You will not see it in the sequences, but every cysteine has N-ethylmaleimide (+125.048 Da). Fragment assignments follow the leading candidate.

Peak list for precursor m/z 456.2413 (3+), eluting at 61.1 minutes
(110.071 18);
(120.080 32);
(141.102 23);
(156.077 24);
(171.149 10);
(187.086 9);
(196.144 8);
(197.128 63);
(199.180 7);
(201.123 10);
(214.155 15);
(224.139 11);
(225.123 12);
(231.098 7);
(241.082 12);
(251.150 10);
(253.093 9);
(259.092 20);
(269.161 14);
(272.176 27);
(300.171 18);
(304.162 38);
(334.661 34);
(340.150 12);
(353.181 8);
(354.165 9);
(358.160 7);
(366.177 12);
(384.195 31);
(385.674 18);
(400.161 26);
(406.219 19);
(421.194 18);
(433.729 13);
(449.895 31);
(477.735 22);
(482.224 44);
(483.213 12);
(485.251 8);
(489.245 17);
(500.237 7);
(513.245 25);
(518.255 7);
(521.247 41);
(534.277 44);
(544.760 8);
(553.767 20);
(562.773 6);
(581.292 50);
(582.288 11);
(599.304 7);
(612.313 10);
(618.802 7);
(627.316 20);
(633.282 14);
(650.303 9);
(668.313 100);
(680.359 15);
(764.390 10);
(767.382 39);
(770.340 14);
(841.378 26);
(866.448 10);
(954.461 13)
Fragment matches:
m/z 304.162: y2+
m/z 518.255: y4+
m/z 633.282: y5+
m/z 770.340: y6+
m/z 385.674: y6++
m/z 841.378: y7+
m/z 421.194: y7++
m/z 954.461: y8+
m/z 477.735: y8++
m/z 534.277: y9++
m/z 627.316: y10++
m/z 300.171: b2+
m/z 618.802: y10-NH3++
m/z 272.176: a2+
m/z 110.071: H immonium
Top hit: LWILAHDVDER
Posterior probability: 99%
Mods: none
Molecular formula: C62H95N17O18
Calculated monoisotopic mass: 1365.7041 Da
Mass error: -1.5 ppm
Backbone bonds with an ion: 8 of 10
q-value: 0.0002
Protein: eIF-2-alpha kinase activator GCN1 (FGENESH: predicted gene_2.539, A0A0K3C738)
Species: Rhodotorula toruloides
Precursor neutral mass: 1365.702 Da

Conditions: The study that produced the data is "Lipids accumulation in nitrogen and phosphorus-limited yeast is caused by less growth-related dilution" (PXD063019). Species listed for the study: Yarrowia lipolytica and Rhodotorula toruloides. Experimental condition: strain: IFO0880; material: cells; method: label-free data-dependent acquisition, Orbitrap Fusion Lumos. Digestion: trypsin. Method used for fragmentation: HCD.